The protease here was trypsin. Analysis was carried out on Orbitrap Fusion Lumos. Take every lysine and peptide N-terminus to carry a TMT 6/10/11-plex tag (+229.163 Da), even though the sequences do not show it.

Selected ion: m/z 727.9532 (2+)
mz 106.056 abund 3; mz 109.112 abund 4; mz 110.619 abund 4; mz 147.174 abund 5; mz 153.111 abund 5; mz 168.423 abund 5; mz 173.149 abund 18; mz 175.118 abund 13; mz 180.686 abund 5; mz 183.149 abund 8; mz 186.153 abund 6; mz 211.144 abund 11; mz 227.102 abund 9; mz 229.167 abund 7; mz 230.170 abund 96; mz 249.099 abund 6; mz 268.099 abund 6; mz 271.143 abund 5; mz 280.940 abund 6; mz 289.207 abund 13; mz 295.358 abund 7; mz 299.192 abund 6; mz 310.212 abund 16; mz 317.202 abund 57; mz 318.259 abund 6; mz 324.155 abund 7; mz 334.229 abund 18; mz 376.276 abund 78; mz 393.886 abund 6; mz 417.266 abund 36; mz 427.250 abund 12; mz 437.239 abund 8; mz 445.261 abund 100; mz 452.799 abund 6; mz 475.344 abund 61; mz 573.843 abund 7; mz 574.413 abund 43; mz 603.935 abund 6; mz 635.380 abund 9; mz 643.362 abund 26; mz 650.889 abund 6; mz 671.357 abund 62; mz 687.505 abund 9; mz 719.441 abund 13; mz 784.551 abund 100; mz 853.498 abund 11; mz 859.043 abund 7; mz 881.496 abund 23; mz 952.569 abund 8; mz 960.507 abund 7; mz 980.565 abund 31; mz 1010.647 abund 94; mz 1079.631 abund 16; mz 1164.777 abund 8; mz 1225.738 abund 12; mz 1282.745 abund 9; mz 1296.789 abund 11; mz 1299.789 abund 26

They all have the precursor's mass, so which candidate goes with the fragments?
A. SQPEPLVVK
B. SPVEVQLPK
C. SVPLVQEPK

A (SQPEPLVVK). The b and y ion matches total 12 for A, 3 for B and 3 for C.

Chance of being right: 99%
Peaks accounted for:
* 183.149 = PL-CO internal
* 211.144 = PL internal
* 227.102 = PE internal
* 230.170 = intact tag
* 289.207 = a1
* 310.212 = PLV internal
* 317.202 = b1
* 324.155 = PEP internal
* 376.276 = y1
* 417.266 = a2
* 427.250 = b2-H2O
* 437.239 = PEPL internal
* 445.261 = b2
* 475.344 = y2
* 574.413 = y3
* 635.380 = PEPLVV internal
* 643.362 = a4
* 671.357 = b4
* 687.505 = y4
* 719.441 = precursor-NH3++
* 784.551 = y5
* 853.498 = a6
* 881.496 = b6
* 952.569 = a7
* 980.565 = b7
* 1010.647 = y7
* 1079.631 = b8